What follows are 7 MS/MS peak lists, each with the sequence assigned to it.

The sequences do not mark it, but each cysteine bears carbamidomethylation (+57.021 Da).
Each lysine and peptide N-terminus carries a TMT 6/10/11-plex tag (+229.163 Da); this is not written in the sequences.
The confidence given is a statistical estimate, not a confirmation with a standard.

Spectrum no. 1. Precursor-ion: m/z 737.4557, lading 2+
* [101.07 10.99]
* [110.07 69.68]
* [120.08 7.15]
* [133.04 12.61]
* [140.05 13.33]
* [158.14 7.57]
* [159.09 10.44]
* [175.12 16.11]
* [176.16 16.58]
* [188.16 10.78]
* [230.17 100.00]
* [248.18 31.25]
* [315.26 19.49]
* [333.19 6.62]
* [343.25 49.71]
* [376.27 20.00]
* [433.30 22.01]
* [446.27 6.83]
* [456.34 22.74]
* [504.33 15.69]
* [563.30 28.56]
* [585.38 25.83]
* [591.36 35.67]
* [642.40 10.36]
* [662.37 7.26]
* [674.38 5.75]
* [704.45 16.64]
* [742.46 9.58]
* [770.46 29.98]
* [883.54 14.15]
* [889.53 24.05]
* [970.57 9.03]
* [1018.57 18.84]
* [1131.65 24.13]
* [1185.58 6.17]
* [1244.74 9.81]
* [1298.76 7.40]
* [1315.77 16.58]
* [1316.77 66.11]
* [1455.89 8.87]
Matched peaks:
101.07 imm Q
230.17 cleaved tag
315.26 a1
343.25 b1
376.27 y1
433.30 y2
456.34 b2
504.33 y3
585.38 b3
591.36 y4
642.40 b4
704.45 y5
742.46 a5
770.46 b5
883.54 b6
889.53 y7
970.57 b7
1018.57 y8
1131.65 y9
Peptide: LLEGQISAGK - 99%

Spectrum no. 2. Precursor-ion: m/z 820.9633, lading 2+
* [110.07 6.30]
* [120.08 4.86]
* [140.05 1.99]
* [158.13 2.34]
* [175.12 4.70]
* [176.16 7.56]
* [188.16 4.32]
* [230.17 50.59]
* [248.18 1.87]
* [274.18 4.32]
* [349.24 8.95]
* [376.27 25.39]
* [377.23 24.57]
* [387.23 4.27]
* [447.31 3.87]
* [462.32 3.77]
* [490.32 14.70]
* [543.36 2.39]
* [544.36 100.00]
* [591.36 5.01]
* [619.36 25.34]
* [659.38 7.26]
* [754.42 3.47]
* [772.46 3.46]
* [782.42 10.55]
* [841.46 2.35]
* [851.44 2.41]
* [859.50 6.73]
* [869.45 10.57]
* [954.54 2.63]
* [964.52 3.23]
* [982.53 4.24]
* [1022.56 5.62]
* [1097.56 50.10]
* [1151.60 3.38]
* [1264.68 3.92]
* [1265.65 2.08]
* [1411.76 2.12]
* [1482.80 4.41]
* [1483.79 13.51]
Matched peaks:
120.08 imm F
230.17 cleaved tag
349.24 a1
376.27 y1
377.23 b1
447.31 y2
462.32 a2
490.32 b2
544.36 y3
591.36 a3
619.36 b3
659.38 y4
754.42 a4
772.46 y5
782.42 b4
841.46 a5
851.44 b5-H2O
859.50 y6
869.45 b5
954.54 a6
964.52 b6-H2O
982.53 b6
1022.56 y7
1097.56 b7
1151.60 y8
1264.68 y9
1265.65 b9
Peptide: FLEYSLDPAK - 99%

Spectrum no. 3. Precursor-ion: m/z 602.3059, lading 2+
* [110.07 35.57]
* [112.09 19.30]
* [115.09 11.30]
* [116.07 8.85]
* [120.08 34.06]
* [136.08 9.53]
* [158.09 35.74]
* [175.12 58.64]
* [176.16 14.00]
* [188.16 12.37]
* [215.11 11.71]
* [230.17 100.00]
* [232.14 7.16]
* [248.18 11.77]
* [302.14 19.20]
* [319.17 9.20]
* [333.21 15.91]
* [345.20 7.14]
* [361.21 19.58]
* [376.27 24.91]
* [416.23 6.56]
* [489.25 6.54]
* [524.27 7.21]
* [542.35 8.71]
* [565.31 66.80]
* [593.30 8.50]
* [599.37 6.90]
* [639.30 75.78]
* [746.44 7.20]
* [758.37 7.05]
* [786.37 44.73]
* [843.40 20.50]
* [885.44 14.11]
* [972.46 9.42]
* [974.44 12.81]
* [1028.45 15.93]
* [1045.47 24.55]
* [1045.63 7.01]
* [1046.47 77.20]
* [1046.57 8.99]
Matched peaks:
112.09 imm R-NH3
120.08 imm F
136.08 imm Y
158.09 y1-NH3
175.12 y1
215.11 y2-NH3
230.17 cleaved tag
232.14 y2
302.14 y3-NH3
319.17 y3
333.21 a1
361.21 b1
524.27 b2
565.31 y5
593.30 prec-H2O^2+
639.30 b3
758.37 a4
786.37 b4
843.40 y7
885.44 b5
972.46 b6
Peptide: MYDFVSGR - 99%

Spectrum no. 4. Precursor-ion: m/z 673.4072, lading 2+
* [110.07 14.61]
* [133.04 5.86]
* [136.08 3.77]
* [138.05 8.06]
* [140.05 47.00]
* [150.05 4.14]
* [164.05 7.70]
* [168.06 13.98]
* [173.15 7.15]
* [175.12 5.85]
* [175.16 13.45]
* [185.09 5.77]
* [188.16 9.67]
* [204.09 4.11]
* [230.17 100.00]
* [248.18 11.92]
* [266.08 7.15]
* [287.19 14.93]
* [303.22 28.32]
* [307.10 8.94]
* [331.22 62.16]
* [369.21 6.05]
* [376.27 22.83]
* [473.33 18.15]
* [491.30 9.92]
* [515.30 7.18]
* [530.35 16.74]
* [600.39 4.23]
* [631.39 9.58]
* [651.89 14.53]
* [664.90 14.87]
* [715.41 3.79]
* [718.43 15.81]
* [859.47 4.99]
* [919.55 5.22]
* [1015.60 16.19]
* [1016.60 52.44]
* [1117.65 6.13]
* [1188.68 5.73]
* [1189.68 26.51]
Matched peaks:
230.17 cleaved tag
303.22 a1
331.22 b1
376.27 y1
473.33 y2
515.30 b3
530.35 y3
631.39 y4
715.41 b5
718.43 y5
1015.60 y8
Peptide: TPSISTGPK - 99%

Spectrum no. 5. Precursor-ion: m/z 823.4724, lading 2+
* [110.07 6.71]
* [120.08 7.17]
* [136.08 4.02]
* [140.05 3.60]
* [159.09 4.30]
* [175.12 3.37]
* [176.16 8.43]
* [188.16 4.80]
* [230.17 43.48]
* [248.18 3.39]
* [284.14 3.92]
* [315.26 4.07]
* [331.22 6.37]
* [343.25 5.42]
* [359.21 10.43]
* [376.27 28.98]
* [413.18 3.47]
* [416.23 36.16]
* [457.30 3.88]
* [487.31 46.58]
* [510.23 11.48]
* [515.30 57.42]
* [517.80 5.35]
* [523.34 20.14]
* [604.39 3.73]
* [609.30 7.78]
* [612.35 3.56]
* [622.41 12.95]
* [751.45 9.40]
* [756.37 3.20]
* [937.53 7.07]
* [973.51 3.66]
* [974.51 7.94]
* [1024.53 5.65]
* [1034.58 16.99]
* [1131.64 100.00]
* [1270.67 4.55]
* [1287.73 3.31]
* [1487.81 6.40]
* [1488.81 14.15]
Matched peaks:
120.08 imm F
159.09 imm W
230.17 cleaved tag
284.14 int. PW
331.22 a1
359.21 b1
376.27 y1
413.18 int. PWE
416.23 b2
487.31 a3
510.23 int. PPWE
515.30 b3
517.80 y6^2+
523.34 y2
609.30 int. PPWEV
612.35 b4
622.41 y3
751.45 y4
756.37 int. PPWEVF
937.53 y5
1024.53 b7
1034.58 y6
1131.64 y7
1270.67 b9
1287.73 y9
Peptide: EGVPPWEVFK - 99%

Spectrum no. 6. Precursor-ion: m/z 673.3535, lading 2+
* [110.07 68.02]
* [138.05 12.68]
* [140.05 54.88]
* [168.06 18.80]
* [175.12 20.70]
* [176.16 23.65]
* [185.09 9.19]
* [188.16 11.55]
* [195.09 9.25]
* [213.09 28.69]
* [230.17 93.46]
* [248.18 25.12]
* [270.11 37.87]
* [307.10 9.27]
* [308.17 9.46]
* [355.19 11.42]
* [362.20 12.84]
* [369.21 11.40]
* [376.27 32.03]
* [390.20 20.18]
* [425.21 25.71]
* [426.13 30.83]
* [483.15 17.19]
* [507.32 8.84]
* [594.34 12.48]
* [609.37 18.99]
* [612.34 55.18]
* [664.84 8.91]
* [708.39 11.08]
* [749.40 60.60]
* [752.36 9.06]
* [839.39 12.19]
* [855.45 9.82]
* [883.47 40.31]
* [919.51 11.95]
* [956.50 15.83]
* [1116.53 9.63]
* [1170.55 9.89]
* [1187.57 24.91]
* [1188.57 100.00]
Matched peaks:
230.17 cleaved tag
362.20 a1
376.27 y1
390.20 b1
507.32 y2
594.34 y3
664.84 prec-NH3^2+
708.39 y4
752.36 b4
839.39 b5
855.45 y5
956.50 y6
Peptide: CTFNSMK - 99%

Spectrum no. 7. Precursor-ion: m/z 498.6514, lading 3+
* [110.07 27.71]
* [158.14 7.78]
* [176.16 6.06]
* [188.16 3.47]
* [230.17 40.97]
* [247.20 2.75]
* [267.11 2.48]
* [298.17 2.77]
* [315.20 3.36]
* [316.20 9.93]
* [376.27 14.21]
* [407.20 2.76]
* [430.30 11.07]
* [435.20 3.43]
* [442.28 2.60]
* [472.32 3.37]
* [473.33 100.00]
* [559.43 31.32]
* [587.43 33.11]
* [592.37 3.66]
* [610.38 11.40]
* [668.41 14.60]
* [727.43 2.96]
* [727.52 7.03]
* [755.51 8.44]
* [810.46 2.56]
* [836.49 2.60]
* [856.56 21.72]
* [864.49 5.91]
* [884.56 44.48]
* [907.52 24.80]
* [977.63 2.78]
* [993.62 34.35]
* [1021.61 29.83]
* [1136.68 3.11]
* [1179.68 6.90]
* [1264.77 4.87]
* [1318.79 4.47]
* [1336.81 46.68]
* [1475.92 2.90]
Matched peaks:
110.07 imm H
230.17 cleaved tag
267.11 int. EH
376.27 y1
435.20 int. PAEH
473.33 y2
559.43 a1
587.43 b1
592.37 y3-H2O
610.38 y3
727.52 a3
755.51 b3
810.46 y5
856.56 a4
884.56 b4
907.52 y6
993.62 a5
1021.61 b5
Peptide: KPAEHPK - 99%

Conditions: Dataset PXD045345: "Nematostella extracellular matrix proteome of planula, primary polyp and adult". Derived from Nematostella vectensis. enzyme=trypsin. Measurements were performed with Q Exactive as the instrument.